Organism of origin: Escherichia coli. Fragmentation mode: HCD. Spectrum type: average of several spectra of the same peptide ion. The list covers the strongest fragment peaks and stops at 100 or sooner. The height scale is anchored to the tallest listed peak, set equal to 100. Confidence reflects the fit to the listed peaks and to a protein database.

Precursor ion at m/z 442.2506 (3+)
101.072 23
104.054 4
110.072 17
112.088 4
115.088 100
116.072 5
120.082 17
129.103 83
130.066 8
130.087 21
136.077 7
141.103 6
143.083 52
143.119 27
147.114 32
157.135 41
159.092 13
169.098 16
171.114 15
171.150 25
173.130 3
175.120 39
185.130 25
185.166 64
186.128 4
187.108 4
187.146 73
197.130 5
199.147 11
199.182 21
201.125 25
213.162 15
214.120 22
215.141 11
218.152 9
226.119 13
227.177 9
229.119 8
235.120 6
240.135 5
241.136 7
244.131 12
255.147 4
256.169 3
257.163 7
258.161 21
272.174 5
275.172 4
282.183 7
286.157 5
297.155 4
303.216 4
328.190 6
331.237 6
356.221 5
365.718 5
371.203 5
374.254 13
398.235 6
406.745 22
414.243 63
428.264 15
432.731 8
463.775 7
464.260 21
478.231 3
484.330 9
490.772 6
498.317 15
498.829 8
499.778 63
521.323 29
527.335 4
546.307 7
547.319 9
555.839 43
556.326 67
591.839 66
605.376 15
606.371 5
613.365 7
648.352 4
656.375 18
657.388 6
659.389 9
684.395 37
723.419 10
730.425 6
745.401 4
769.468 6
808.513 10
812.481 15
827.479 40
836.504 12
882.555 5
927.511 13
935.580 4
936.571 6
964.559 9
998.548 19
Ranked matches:
  (+43.01)-VALADKYFAKR, 99%
Molecular formula: C61H97N17O16 | Theoretical neutral mass: 1323.7299 Da | Bond coverage: 9 of 10 | From protein: Small ribosomal subunit protein uS14 (rpsN, P0AG59) | Position in protein: 14-24
Peak identities:
175.120 → y1
303.216 → y2
374.254 → y3
521.323 → y4
812.481 → y6
406.745 → y6^2+
927.511 → y7
464.260 → y7^2+
998.548 → y8
499.778 → y8^2+
556.326 → y9^2+
591.839 → y10^2+
143.083 → b1
214.120 → b2
490.772 → y8-H2O^2+
547.319 → y9-H2O^2+
115.088 → a1
256.169 → internal ALA
478.231 → internal ADKY
112.088 → imm. R-NH3
120.082 → imm. F
136.077 → imm. Y